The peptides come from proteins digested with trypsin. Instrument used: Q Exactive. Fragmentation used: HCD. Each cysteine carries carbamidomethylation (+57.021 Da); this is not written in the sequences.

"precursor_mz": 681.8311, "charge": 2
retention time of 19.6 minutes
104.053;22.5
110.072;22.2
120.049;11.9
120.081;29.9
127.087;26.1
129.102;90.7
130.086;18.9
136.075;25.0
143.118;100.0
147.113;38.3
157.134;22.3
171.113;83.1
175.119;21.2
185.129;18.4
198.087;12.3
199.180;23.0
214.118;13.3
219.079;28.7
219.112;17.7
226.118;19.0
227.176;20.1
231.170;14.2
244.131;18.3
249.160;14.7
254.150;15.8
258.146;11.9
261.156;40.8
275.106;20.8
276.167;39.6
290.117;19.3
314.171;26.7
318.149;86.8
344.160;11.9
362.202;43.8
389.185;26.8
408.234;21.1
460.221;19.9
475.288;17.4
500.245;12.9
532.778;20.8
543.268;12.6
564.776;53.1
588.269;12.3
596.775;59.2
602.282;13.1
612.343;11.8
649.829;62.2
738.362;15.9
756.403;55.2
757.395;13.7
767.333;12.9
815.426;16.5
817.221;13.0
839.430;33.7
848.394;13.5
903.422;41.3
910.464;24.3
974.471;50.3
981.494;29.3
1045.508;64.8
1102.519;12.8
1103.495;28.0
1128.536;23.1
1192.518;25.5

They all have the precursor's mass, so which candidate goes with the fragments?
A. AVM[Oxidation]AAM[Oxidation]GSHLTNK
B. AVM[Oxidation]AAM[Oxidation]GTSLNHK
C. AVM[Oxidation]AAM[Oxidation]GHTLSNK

AVM[Oxidation]AAM[Oxidation]GSHLTNK, option A. Count of matched b and y ions: 14 for A, 10 for B and 12 for C.

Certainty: high
Peak labels: 104.05: Imm-M, 110.07: Imm-H, 129.10: y1-H2O, 130.09: y1-NH3, 143.12: a2, 147.11: y1, 171.11: b2, 219.08: internal M[Oxidation]A, 244.13: y2-NH3, 254.15: b3-CH4SO, 261.16: y2, 290.12: internal M[Oxidation]AA, 318.15: b3, 362.20: y3, 389.19: b4, 460.22: b5, 475.29: y4, 564.78: y11-CH4SO++, 588.27: y11-NH3++, 596.78: y11++, 612.34: y5, 649.83: parent-CH4SO++, 756.40: y7, 839.43: y8-CH4SO, 903.42: y8, 974.47: y9, 1045.51: y10